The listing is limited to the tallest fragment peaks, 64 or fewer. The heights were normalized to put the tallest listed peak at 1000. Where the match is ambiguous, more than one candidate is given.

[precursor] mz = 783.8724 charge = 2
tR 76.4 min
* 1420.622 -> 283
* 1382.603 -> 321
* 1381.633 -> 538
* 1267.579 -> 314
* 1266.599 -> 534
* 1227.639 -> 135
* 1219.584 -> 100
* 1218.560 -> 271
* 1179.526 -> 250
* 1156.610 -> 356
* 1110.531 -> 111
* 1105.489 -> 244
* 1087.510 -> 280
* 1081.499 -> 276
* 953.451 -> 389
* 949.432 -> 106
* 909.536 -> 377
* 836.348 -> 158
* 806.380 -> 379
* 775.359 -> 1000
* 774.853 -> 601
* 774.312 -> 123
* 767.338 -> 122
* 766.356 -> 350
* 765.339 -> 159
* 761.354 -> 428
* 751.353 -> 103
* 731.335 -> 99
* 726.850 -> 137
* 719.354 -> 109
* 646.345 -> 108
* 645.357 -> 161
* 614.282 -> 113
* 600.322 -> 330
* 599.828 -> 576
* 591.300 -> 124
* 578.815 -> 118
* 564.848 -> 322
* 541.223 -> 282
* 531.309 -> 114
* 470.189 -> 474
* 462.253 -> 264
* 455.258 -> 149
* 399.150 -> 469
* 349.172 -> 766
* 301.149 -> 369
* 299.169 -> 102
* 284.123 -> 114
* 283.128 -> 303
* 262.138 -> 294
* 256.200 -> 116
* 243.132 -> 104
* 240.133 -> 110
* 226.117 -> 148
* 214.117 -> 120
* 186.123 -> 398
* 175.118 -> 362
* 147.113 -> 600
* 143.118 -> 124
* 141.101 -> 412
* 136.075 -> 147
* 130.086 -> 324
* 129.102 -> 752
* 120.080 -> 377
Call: (cam)-KDGQQFSQELSDK - 50%; else K(cam)DGQQFSQELSDK - 40%
Positional isomers that this scan does not fully resolve.
Peaks accounted for (first sequence):
* 120.08 = imm(F)
* 129.10 = y1-H2O
* 130.09 = y1-NH3
* 147.11 = y1
* 186.12 = b1
* 243.13 = EL internal
* 262.14 = y2
* 284.12 = b2-NH3
* 301.15 = b2
* 349.17 = y3
* 462.25 = y4
* 591.30 = y5
* 614.28 = b5
* 719.35 = y6
* 761.35 = b6
* 774.85 = precursor-H2O 2+
* 775.36 = precursor-NH3 2+
* 806.38 = y7
* 953.45 = y8
* 1081.50 = y9
* 1105.49 = b9
* 1218.56 = b10
* 1266.60 = y11
* 1381.63 = y12
* 1420.62 = b12

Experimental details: The sample: organism: Synechococcus; treatment: cyanophage infection. Digested with trypsin. Acquired on Q Exactive with HCD.